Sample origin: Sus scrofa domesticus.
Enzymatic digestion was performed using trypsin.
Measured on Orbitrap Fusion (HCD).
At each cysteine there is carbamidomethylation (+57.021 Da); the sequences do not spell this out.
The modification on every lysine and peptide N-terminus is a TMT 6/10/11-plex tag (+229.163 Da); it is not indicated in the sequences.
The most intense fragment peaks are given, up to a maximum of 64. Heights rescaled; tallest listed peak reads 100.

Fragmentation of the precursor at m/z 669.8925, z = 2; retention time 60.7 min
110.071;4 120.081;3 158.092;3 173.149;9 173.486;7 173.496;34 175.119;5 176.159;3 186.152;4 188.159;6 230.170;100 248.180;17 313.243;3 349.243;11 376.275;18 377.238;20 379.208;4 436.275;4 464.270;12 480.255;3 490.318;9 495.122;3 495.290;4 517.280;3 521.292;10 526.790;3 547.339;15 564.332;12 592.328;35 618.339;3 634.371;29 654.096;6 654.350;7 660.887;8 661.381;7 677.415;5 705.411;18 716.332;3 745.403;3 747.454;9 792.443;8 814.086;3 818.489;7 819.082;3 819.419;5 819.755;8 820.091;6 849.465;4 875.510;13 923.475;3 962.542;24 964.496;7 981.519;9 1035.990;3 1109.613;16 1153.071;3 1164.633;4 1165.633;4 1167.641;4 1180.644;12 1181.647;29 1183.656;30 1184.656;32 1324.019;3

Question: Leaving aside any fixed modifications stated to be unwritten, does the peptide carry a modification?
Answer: No, there is none to report.

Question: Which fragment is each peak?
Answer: y1 +K 376.275; y2 +N 490.318; y3 +G 547.339; y4 +S 634.371; y5 +I 747.454; y6 +A 818.489; y7 +G 875.510; y8 +S 962.542; b1 +F 377.238; b2 +S 464.270; b3 +G 521.292; b4 +A 592.328; b5 +I 705.411; b6 +S 792.443; b7 +G 849.465; a1 349.243; a2 436.275; a4 564.332; a5 677.415; parent-H2O 2+ 660.887; parent-NH3 2+ 661.381; imm. F 120.081; intact tag 230.170

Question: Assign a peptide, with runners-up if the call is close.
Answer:
  FSGAISGNK (confidence 99%)